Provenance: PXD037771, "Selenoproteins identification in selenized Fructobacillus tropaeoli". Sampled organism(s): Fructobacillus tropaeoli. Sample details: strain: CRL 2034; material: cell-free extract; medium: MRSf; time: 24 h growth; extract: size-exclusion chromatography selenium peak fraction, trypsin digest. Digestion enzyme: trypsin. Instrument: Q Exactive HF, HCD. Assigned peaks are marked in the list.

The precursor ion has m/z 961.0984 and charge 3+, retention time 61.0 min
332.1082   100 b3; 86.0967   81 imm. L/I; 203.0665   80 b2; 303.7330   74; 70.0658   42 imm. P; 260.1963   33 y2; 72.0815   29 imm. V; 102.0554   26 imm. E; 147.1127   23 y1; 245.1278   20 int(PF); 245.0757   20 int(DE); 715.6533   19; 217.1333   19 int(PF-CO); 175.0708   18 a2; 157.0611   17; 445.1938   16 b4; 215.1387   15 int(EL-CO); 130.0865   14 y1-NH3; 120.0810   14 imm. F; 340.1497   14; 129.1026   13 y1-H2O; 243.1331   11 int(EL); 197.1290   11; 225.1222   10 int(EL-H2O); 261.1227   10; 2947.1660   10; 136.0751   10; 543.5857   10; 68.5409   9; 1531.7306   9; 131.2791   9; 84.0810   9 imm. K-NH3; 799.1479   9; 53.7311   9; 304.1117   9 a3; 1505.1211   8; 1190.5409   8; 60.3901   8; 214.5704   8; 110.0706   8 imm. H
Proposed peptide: SDELDDPFMNDSQAVSLHFASEADLK
Confidence in the match: uncertain
Other possibilities: nothing close
Measured neutral mass: 2880.273 Da